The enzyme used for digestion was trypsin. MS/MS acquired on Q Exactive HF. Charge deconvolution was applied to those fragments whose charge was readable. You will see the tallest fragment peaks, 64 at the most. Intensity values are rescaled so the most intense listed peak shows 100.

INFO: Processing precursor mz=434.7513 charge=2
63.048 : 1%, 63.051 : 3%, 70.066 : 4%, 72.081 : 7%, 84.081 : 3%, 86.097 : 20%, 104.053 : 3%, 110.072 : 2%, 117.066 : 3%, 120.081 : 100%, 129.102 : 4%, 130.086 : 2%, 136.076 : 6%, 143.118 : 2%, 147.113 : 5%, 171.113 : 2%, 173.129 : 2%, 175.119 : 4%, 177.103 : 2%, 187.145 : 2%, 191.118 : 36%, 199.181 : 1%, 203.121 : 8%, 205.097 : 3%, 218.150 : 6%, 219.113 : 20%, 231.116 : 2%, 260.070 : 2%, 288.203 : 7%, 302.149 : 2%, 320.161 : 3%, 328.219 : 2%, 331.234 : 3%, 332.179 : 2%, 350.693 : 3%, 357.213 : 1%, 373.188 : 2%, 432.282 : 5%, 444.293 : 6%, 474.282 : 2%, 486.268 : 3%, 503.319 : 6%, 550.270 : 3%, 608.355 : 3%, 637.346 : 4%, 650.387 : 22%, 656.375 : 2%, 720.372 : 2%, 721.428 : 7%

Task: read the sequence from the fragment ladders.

Precursor m/z 434.7513 at 2+ works out to 867.488 Da neutral mass.

Reading the y ions from the C-terminus, with water plus a proton (19.018) as the start:
y1 147.113: +128.095 = K
y2 218.150: +71.037 = A
y3 331.234: +113.084 = L/I
y4 432.282: +101.048 = T
y5 503.319: +71.037 = A
y6 650.387: +147.068 = F
y7 721.428: +71.041 = A
Interval from the last y ion to the full peptide (MH+): 147.07 = F

FAFATLAK, calculated mass 867.485 Da, is the peptide that was matched. The steps do not tell L from I, so the letters chosen there are not shown by the ladders.

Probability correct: 99%
Peaks accounted for:
147.113 → y1
218.150 → y2
331.234 → y3
432.282 → y4
503.319 → y5
650.387 → y6
721.428 → y7
219.113 → b2
129.102 → y1-18
130.086 → y1-17
191.118 → a2
302.149 → internal FAT-18
320.161 → internal FAT
357.213 → internal ATLA
84.081 → K-17 immonium
86.097 → L/I immonium
120.081 → F immonium